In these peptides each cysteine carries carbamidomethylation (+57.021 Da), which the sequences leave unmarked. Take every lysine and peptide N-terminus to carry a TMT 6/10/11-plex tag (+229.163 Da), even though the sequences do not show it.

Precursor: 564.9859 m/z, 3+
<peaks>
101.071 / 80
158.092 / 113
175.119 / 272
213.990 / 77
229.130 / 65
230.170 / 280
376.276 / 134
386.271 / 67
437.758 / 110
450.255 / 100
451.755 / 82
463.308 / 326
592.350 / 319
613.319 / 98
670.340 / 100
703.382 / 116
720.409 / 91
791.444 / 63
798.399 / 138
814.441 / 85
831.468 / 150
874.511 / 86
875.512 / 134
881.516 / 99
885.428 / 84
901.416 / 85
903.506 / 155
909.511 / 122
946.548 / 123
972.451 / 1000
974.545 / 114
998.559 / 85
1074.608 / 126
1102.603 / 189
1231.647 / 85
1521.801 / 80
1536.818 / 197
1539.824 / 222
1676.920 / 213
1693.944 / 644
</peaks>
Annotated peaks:
- 376.276: y1
- 463.308: y2
- 592.350: y3
- 720.409: y4
- 791.444: y5
- 386.271: b1
- 831.468: b6
- 451.755: b7^2
- 703.382: y4-NH3
- 814.441: b6-NH3
- 101.071: imm. Q
- 230.170: cleaved tag
Plausible peptides:
* RPYAGGAAQESK (prob. 0.99)
Molecular formula: C68[13C]8H123N19[15N]2O22; Calculated monoisotopic mass: 1691.9361 Da; Precursor mass error: -0.1 ppm; Backbone bonds with an ion: 7 of 11; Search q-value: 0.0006; Organism: Homo sapiens; Order taken from the database: P2-G6

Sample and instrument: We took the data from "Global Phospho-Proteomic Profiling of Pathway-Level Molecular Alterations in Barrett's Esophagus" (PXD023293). Species sampled: Homo sapiens. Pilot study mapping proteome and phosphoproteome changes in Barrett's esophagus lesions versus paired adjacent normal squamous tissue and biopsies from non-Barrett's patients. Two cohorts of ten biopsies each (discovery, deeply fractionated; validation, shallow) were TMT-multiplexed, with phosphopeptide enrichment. The sample: material: esophageal biopsy; multiplexed: Barrett's esophagus, paired adjacent normal and non-Barrett's control biopsies. Digestion of the proteins employed trypsin. Source instrument: Q Exactive HF-X. Note that fragments of known charge are reported as if singly charged.